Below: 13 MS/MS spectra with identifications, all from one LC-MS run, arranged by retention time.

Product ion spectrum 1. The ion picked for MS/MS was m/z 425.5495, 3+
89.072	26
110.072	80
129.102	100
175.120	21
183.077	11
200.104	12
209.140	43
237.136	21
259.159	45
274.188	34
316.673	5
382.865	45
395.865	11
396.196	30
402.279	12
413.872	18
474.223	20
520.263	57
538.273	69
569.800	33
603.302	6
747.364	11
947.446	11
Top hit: AQKAEDDDKVR (confident, 99%)
Assigned peaks: y_1 = 175.120 | y_2 = 274.188 | y_3 = 402.279 | y_4²⁺ = 259.159 | y_5²⁺ = 316.673 | y_6 = 747.364 | y_8 = 947.446 | y_8²⁺ = 474.223 | y_9²⁺ = 538.273 | b_2 = 200.104 | b_2-NH3 = 183.077

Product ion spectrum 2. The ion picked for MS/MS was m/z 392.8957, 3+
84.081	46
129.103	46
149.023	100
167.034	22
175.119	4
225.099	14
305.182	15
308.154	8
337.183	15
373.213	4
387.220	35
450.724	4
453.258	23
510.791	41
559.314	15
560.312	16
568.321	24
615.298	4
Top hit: RPQARPAAGPR (probable, 90%)
Assigned peaks: y_1 = 175.119 | y_6 = 568.321 | y_10²⁺ = 510.791 | b_4 = 453.258 | b_5²⁺ = 305.182 | precursor-NH3³⁺ = 387.220

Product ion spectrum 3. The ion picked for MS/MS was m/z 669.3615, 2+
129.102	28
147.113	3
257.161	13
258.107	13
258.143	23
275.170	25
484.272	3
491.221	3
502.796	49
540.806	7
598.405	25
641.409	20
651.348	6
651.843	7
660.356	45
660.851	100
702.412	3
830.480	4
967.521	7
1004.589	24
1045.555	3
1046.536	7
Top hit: QEIHQLAKDQK (confident, 99%)
Assigned peaks: y_1 = 147.113 | y_2 = 275.170 | y_6 = 702.412 | y_7 = 830.480 | y_8 = 967.521 | y_8²⁺ = 484.272 | y_9²⁺ = 540.806 | b_2 = 258.107 | y_1-H2O = 129.102 | y_2-H2O = 257.161 | y_2-NH3 = 258.143 | b_4-NH3 = 491.221 | b_9-H2O = 1045.555 | b_9-NH3 = 1046.536 | precursor-H2O²⁺ = 660.356 | precursor-NH3²⁺ = 660.851

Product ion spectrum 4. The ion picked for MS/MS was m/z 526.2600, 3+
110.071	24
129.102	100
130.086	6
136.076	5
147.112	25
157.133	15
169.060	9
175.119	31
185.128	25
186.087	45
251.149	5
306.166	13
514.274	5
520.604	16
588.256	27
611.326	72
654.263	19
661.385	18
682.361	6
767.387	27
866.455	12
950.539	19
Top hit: MDHAQALQAPTTHR (probable, 90%)
Assigned peaks: y_1 = 175.119 | y_4 = 514.274 | y_5 = 611.326 | y_5²⁺ = 306.166 | y_6 = 682.361 | b_6 = 654.263 | immonium H = 110.071

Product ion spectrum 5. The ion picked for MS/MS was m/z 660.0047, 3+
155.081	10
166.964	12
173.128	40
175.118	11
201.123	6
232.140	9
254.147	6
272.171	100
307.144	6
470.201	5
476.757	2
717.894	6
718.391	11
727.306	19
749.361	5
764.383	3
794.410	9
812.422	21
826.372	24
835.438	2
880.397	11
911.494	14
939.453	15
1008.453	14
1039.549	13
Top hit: LSGRPEATVQLVEQYC(+57.02)K (confident, 99%)
Assigned peaks: y_2 = 307.144 | y_3 = 470.201 | y_5 = 727.306 | y_6 = 826.372 | y_7 = 939.453 | b_2 = 201.123 | b_8 = 812.422 | b_9 = 911.494 | b_10 = 1039.549 | b_8-H2O = 794.410 | a_2 = 173.128

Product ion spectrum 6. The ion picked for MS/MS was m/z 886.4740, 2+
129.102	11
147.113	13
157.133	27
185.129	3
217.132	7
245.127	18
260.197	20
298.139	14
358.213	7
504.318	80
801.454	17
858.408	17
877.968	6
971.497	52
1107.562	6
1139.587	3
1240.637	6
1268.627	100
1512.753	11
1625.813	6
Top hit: RMVNVEELPAEPFLK (probable, 90%)
Assigned peaks: y_1 = 147.113 | y_2 = 260.197 | y_4 = 504.318 | y_7 = 801.454 | b_7 = 858.408 | b_8 = 971.497 | b_10 = 1139.587 | b_11 = 1268.627 | b_13 = 1512.753 | y_1-H2O = 129.102 | a_11 = 1240.637 | precursor-NH3²⁺ = 877.968 | internal PF-CO = 217.132 | internal PF = 245.127 | internal PAE = 298.139 | internal PFL = 358.213

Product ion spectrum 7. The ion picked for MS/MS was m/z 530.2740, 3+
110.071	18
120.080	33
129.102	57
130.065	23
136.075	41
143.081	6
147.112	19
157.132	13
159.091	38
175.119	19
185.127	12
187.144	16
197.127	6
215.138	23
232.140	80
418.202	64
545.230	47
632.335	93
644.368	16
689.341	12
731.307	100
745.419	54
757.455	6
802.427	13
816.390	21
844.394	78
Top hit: RSGDEWLLTLADGR (confident, 99%)
Assigned peaks: y_1 = 175.119 | y_2 = 232.140 | y_4 = 418.202 | y_6 = 632.335 | y_7 = 745.419 | b_5 = 545.230 | b_6 = 731.307 | b_7 = 844.394 | internal LA-CO = 157.132 | internal LA = 185.127 | internal LT-CO = 187.144 | internal LT-H2O = 197.127 | internal LT = 215.138 | immonium W = 159.091

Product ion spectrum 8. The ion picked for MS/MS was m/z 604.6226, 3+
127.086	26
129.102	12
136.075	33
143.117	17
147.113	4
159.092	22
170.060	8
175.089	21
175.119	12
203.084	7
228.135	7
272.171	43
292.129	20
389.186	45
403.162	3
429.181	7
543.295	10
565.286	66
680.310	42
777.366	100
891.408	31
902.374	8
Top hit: AMYQQSVINPDGFWR (probable, 90%)
Assigned peaks: y_1 = 175.119 | y_4 = 565.286 | y_5 = 680.310 | y_6 = 777.366 | y_6²⁺ = 389.186 | y_7 = 891.408 | b_2 = 203.084 | a_2 = 175.089 | internal IN = 228.135 | internal YQ = 292.129 | immonium Y = 136.075 | immonium W = 159.092

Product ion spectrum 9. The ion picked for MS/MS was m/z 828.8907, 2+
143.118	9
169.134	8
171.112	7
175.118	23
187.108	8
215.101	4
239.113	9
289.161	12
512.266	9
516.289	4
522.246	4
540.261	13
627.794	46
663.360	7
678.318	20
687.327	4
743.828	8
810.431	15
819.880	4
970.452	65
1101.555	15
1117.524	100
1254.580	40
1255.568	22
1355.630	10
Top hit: GLMTHFC(+57.02)FFNLGGR (confident, 99%)
Assigned peaks: y_1 = 175.118 | y_3 = 289.161 | y_5 = 516.289 | y_6 = 663.360 | y_7 = 810.431 | y_8 = 970.452 | y_9 = 1117.524 | y_10 = 1254.580 | y_10²⁺ = 627.794 | y_11 = 1355.630 | y_11²⁺ = 678.318 | b_2 = 171.112 | b_5 = 540.261 | b_6 = 687.327 | b_5-H2O = 522.246 | a_2 = 143.118 | a_5 = 512.266 | precursor-H2O²⁺ = 819.880 | internal TH = 239.113

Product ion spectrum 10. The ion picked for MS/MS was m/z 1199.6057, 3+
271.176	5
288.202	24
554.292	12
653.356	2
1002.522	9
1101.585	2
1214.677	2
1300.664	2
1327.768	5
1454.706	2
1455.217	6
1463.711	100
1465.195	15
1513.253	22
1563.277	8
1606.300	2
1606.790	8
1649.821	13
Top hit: GGAISSVVPMVSHVDHTEHDVDILVTEQGLADLR (probable, 90%)
Assigned peaks: y_2 = 288.202 | y_9 = 1002.522 | y_10 = 1101.585 | y_11 = 1214.677 | y_12 = 1327.768 | y_26²⁺ = 1463.711 | y_27²⁺ = 1513.253 | y_29²⁺ = 1606.300 | y_30²⁺ = 1649.821 | y_2-NH3 = 271.176 | y_26-H2O²⁺ = 1454.706 | y_26-NH3²⁺ = 1455.217 | b_7-H2O = 554.292 | b_8-H2O = 653.356 | y_29²⁺ M+1 = 1606.790

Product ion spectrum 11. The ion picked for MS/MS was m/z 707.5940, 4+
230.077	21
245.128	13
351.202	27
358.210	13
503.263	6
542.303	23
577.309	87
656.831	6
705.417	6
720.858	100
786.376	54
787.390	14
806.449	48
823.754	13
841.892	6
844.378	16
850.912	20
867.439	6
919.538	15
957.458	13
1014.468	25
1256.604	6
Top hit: NDETDRIIGLEMGADDYLTKPFSAR (confident, 99%)
Assigned peaks: y_5 = 577.309 | y_6 = 705.417 | y_7 = 806.449 | y_8 = 919.538 | y_11²⁺ = 656.831 | y_13²⁺ = 720.858 | y_14²⁺ = 786.376 | y_15²⁺ = 850.912 | y_22³⁺ = 823.754 | b_2 = 230.077 | b_7 = 844.378 | b_8 = 957.458 | b_9 = 1014.468 | b_11 = 1256.604 | y_15-H2O²⁺ = 841.892 | internal PF = 245.128

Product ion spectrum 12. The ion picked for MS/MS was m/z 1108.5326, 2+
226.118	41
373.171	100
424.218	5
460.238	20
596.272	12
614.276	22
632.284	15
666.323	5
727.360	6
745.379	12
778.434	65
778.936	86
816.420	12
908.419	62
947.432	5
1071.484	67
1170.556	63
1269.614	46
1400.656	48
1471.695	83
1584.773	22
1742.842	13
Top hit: SGDTLSAIAMVVYGNANQYNK (confident, 98%)
Assigned peaks: y_3 = 424.218 | y_5 = 666.323 | y_8 = 908.419 | y_9 = 1071.484 | y_10 = 1170.556 | y_11 = 1269.614 | y_12 = 1400.656 | y_13 = 1471.695 | y_14 = 1584.773 | y_16 = 1742.842 | b_7 = 632.284 | b_8 = 745.379 | b_9 = 816.420 | b_10 = 947.432 | b_7-H2O = 614.276 | b_8-H2O = 727.360

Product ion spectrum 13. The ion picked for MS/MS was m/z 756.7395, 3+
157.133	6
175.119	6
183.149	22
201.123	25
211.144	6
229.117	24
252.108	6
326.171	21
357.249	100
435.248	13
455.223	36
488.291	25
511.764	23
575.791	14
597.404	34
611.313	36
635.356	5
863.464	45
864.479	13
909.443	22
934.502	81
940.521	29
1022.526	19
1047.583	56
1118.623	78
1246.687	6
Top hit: NHKESIEALQALADLFMPIK (confident, 99%)
Assigned peaks: y_3 = 357.249 | y_4 = 488.291 | y_5 = 635.356 | y_7 = 863.464 | y_8 = 934.502 | y_9 = 1047.583 | y_10 = 1118.623 | y_11 = 1246.687 | b_2 = 252.108 | b_8 = 909.443 | b_8²⁺ = 455.223 | b_9 = 1022.526 | b_9²⁺ = 511.764 | b_10²⁺ = 575.791 | b_11²⁺ = 611.313 | internal PI-CO = 183.149 | internal SI = 201.123 | internal PI = 211.144 | internal DL = 229.117

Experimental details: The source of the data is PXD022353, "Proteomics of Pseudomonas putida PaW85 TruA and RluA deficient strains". Organism(s): Pseudomonas putida KT2440. The sample: strain: PaW85 (KT2440 isogenic); material: whole cells; genotype: wild type; medium: M9 glucose + casamino acids; time: mid-log phase. Peptides were generated by digestion with trypsin. Analysis was carried out on LTQ Orbitrap XL.